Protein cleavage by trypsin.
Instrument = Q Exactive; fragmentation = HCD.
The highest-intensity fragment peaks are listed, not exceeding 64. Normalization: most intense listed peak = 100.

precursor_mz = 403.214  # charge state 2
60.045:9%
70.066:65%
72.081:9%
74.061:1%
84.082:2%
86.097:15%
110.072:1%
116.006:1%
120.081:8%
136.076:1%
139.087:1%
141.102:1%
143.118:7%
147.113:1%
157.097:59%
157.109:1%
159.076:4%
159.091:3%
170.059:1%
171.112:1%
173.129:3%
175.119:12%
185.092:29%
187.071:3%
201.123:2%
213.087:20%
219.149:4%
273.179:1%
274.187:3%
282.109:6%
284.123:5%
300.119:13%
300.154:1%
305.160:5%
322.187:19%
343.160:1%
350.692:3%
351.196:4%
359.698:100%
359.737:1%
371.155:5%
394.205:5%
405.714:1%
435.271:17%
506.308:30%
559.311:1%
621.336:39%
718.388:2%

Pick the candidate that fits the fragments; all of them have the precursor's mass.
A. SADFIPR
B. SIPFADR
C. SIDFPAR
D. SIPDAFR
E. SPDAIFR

Selected: E, SPDAIFR.

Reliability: almost certain
Peak identities:
359.70 → y6++
70.07 → immonium P
157.10 → a2
621.34 → y5
506.31 → y4
185.09 → b2
213.09 → int PD
322.19 → y2
435.27 → y3
86.10 → immonium L/I
300.12 → b3
175.12 → y1
60.05 → a1
120.08 → immonium F
282.11 → b3-H2O
394.21 → precursor-H2O++
305.16 → y2-NH3
284.12 → int PDA
371.16 → b4
159.08 → int DA-CO
350.69 → y6-H2O++
187.07 → int DA
718.39 → y6
157.11 → y1-H2O
300.15 → int DAI
343.16 → a4